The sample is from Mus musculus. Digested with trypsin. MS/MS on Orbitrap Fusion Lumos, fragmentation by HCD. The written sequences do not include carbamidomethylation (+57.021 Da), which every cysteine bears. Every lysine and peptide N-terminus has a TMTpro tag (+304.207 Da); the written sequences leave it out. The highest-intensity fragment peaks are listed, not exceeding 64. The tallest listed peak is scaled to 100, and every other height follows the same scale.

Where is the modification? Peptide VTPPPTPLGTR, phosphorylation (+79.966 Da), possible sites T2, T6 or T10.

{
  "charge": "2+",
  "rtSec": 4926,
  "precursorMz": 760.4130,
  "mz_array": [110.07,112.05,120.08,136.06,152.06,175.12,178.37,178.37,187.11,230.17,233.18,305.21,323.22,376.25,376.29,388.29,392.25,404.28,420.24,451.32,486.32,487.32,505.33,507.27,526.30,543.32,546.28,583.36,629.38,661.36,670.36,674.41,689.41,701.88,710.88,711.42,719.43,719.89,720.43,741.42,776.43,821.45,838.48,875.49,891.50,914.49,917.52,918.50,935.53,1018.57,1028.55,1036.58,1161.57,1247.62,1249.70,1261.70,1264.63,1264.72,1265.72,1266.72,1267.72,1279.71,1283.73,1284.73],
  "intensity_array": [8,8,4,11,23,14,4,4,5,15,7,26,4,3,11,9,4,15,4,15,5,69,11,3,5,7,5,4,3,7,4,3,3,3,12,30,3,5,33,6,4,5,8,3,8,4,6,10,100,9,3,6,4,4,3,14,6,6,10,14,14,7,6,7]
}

It sits on T2: VT[+79.9663]PPPTPLGTR. The site that agrees with y7 at 741.42, y8 at 838.48 and y9 at 935.53 is T2 and not T6. What is seen for y5 at 543.32, y8 at 838.48 and y9 at 935.53 fits T2 and does not fit T10.

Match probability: 0.99
Marked peaks:
y9 935.53
b2-98 487.32
precursor-98(2+) 711.42
tag ion 305.21
b1 404.28
y1 175.12
a1 376.29
y9-17 918.50
y10-98 1018.57
y8 838.48
y5 543.32
y9-18 917.52
y7 741.42
y5-17 526.30
y8-17 821.45